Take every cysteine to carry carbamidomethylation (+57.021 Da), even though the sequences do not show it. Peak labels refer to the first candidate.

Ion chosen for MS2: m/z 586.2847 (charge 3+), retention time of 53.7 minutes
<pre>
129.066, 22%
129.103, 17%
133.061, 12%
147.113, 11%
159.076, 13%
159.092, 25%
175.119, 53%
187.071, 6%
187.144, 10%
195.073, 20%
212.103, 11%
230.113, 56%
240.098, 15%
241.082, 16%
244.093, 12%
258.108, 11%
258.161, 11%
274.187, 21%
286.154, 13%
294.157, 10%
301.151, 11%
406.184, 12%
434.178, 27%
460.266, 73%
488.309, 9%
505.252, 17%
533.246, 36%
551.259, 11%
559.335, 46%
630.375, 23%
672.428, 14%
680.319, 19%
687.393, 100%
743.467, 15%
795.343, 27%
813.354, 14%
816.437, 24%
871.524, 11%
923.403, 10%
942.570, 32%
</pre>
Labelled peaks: 175.12 is y_1, 274.19 is y_2, 460.27 is y_3, 559.34 is y_4, 630.38 is y_5, 687.39 is y_6, 816.44 is y_7, 258.11 is b_2, 551.26 is b_5, 813.35 is b_7, 240.10 is b_2-H2O, 241.08 is b_2-NH3, 434.18 is b_4-H2O, 533.25 is b_5-H2O, 680.32 is b_6-H2O, 795.34 is b_7-H2O, 923.40 is b_8-H2O, 230.11 is a_2, 129.07 is int GA, 159.08 is int EG-CO, 187.07 is int EG, 244.09 is int DQ, 258.16 is int VW-CO, 286.15 is int VW, 294.16 is int GHV, 159.09 is imm(W)
Likeliest peptide: EQGHVFDQEGAVWVR
P(correct): 99%
Formula: C78H113N23O24; Share of listed intensity explained: 77%; Neutral mass: 1755.832 Da; Residues the ladder does not order: E1-Q2, G3-V5, F6-D7
Another precursor seems to contribute: TQAQAAIDLIK, 2+, precursor 586.34. Ions: 147.11 is y_1, 301.15 is b_3, 488.31 is y_4, 672.43 is y_6, 743.47 is y_7, 871.52 is y_8

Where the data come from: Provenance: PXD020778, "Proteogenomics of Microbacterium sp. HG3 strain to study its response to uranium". Organism: Microbacterium sp. Sample details: strain: HG3. Protein cleavage by trypsin. The instrument used was Q Exactive HF.